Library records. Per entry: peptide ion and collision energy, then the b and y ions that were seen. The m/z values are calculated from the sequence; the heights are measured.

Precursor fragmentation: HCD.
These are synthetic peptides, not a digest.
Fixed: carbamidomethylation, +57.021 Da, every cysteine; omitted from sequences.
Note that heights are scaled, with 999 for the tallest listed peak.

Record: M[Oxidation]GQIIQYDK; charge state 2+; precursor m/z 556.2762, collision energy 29
-----
147.113,241 y1
205.064,329 b2
262.140,373 y2
333.123,714 b3
333.676,22 y5++
425.203,670 y3
446.207,318 b4
553.262,670 y4
559.291,110 b5
666.346,999 y5
687.349,33 b6
779.430,878 y6
850.413,11 b7
907.488,198 y7
964.510,351 y8
-----

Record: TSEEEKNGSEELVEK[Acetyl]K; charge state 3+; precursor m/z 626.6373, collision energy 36
-----
147.113,210 y1
189.087,509 b2
273.168,20 y4++
317.218,999 y2
318.130,40 b3
446.261,490 y3
545.329,669 y4
651.849,120 y11++
658.413,350 y5
780.891,30 y13++
787.456,210 y6
845.413,80 y14++
888.929,40 y15++
916.499,130 y7
1003.531,50 y8
1060.552,170 y9
1091.449,30 b10
1174.595,170 y10
1220.491,40 b11
1302.690,30 y11
-----

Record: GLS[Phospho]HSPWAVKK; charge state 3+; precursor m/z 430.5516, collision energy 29
-----
147.113,470 y1
171.113,160 b2
187.642,50 y3++
223.160,100 y4++
275.208,420 y2
316.200,90 y5++
364.726,100 y6++
374.276,330 y3
408.242,40 y7++
445.313,999 y4
476.772,40 y8++
560.271,60 y9++
562.202,80 b5
728.445,90 y6
815.477,30 y7
-----

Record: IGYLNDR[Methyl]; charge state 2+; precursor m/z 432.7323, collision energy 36
-----
171.113,150 b2
189.135,679 y1
304.162,70 y2
334.176,60 b3
418.204,340 y3
531.289,440 y4
694.352,240 y5
751.373,999 y6
-----

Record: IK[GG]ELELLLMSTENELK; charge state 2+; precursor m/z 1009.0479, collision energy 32
-----
260.197,180 y2
356.229,370 b2
485.272,659 b3
503.282,260 y4
598.356,290 b4
632.325,150 y5
727.398,250 b5
733.373,280 y6
820.405,889 y7
840.483,430 b6
951.445,999 y8
953.567,519 b7
1064.529,789 y9
1177.613,949 y10
1290.697,649 y11
1419.740,639 y12
1532.824,450 y13
1661.867,370 y14
-----

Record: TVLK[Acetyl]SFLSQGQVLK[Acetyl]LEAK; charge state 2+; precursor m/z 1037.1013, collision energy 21
-----
201.123,30 b2
218.150,210 y2
347.193,350 y3
460.277,519 y4
484.313,310 b4
571.345,120 b5
630.382,300 y5
718.413,180 b6
743.466,300 y6
831.497,340 b7
842.535,150 y7
880.501,370 y15++
918.529,120 b8
928.530,40 b16++
937.043,430 y16++
964.049,50 b17++
970.593,110 y8
1027.615,659 y9
1046.588,180 b9
1103.609,40 b10
1155.673,370 y10
1231.668,120 b11
1242.705,999 y11
1330.737,190 b12
1355.789,390 y12
1443.821,130 b13
1502.858,200 y13
1589.890,509 y14
1613.926,190 b14
1727.010,50 b15
1856.053,40 b16
-----

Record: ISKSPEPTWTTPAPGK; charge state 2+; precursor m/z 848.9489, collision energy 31
-----
147.113,60 y1
201.123,50 b2
204.134,100 y2
301.187,969 y3
329.218,310 b3
372.224,70 y4
416.250,839 b4
469.277,549 y5
513.303,10 b5
528.280,100 y10++
570.325,170 y6
641.327,120 y12++
642.346,130 b6
671.372,170 y7
684.843,100 y13++
748.891,240 y14++
792.407,170 y15++
840.446,120 b8
857.452,100 y8
958.499,40 y9
1026.526,20 b9
1055.552,689 y10
1127.573,20 b10
1184.595,70 y11
1228.621,70 b11
1281.647,999 y12
1368.679,360 y13
1396.711,130 b13
1496.774,10 y14
-----

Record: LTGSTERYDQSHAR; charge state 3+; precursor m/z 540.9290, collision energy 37
-----
175.119,130 y1
215.139,80 b2
246.156,40 y2
383.215,30 y3
470.247,60 y4
516.752,90 y8++
581.273,60 y9++
598.306,200 y5
631.797,80 y10++
675.313,110 y11++
703.824,999 y12++
713.333,40 y6
754.348,769 y13++
876.396,70 y7
-----

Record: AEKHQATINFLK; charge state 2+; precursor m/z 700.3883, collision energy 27
-----
147.113,290 y1
201.087,40 b2
260.197,210 y2
329.182,80 b3
407.265,140 y3
466.241,140 b4
497.259,120 b9++
521.308,150 y4
536.301,999 y9++
570.793,350 b10++
594.299,270 b5
600.348,789 y10++
627.336,250 b11++
634.392,80 y5
664.870,110 y11++
665.337,200 b6
735.440,200 y6
766.384,70 b7
806.477,490 y7
879.468,150 b8
934.536,559 y8
993.511,120 b9
1071.595,709 y9
1140.580,190 b10
1199.690,40 y10
1253.664,170 b11
-----

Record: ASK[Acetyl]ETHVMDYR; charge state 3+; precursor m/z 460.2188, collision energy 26
-----
159.076,150 b2
175.119,30 y1
329.182,20 b3
338.182,999 y2
342.163,10 y5++
348.669,70 b6++
398.203,10 b7++
410.692,110 y6++
453.209,90 y3
458.225,20 b4
461.216,150 y7++
521.237,40 b9++
525.737,200 y8++
584.250,310 y4
610.790,629 y9++
654.306,639 y10++
683.318,210 y5
696.331,40 b6
820.377,70 y6
921.425,80 y7
1050.467,60 y8
-----

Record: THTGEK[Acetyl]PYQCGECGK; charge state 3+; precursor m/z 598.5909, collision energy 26
-----
147.113,10 y1
204.134,60 y2
239.114,110 b2
340.162,60 b3
348.669,300 b6++
355.633,80 y6++
364.165,100 y3
397.196,220 b7++
419.663,60 y7++
478.727,150 b8++
526.226,80 b5
542.757,100 b9++
549.721,609 y9++
550.229,430 y5
622.772,50 b10++
634.774,50 y10++
696.331,999 b6
710.260,679 y6
715.804,10 b12++
793.384,20 b7
838.318,380 y7
956.447,120 b8
1001.382,130 y8
1084.506,50 b9
1098.434,290 y9
-----

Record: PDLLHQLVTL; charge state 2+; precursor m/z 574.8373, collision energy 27
-----
132.102,185 y1
213.087,119 b2
233.150,999 y2
326.171,65 b3
332.218,54 y3
352.690,174 b6++
409.232,217 b7++
439.255,33 b4
458.766,119 b8++
509.290,65 b9++
573.361,33 y5
576.314,141 b5
704.373,119 b6
710.420,43 y6
817.457,185 b7
916.525,250 b8
-----

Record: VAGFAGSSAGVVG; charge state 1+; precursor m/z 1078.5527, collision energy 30
-----
175.108,209 y2
228.134,582 b3
375.203,549 b4
446.240,450 b5
503.261,626 b6
590.293,505 b7
677.325,450 b8
748.362,230 b9
805.384,999 b10
904.452,758 b11
-----

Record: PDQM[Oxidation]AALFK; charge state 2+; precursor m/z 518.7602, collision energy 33
-----
147.113,999 y1
213.087,739 b2
294.181,929 y2
341.146,410 b3
407.265,270 y3
412.720,50 y7++
470.234,20 y8++
488.181,210 b4
549.340,330 y5
559.218,220 b5
630.255,529 b6
696.375,240 y6
743.339,280 b7
824.433,340 y7
890.408,50 b8
939.460,689 y8
-----